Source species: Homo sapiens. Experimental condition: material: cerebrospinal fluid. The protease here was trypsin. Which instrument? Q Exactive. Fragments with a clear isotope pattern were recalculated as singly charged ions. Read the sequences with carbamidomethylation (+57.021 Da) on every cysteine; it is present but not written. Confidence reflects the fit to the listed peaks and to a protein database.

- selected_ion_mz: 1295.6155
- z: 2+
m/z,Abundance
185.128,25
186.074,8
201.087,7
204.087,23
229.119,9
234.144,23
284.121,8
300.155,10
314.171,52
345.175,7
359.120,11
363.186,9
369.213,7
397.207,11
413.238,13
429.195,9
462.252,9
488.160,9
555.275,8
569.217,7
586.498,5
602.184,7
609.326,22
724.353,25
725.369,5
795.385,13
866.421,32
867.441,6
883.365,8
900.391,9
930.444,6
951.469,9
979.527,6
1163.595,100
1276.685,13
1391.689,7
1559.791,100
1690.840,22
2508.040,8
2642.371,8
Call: IAEVENDEMPADLPSLAADFVESK
Conf.: very high
Modified residues: none | Cleavages seen: 15 of 23 | Protein match: Albumin (ALB, P02768) | Position in protein: 314-337 | Organism: Homo sapiens | Peptide ends: one end was not made by the enzyme
Marked peaks:
mz,ion
234.144,y2 +SK
363.186,y3 +E
462.252,y4 +V
609.326,y5 +F
724.353,y6 +D
795.385,y7 +A
866.421,y8 +A
1163.595,y11 +PSL
1276.685,y12 +L
1391.689,y13 +D
1559.791,y15 +PA
1690.840,y16 +M
185.128,b2 +IA
314.171,b3 +E
413.238,b4 +V
900.391,b8
345.175,y3-18
883.365,b8-17
201.087,int(AE)
229.119,int(EV)
284.121,int(PAD)
300.155,int(AEV)
359.120,int(END)
369.213,int(PSLA)
397.207,int(PADL)
429.195,int(AEVE)
488.160,int(ENDE)
555.275,int(PSLAAD)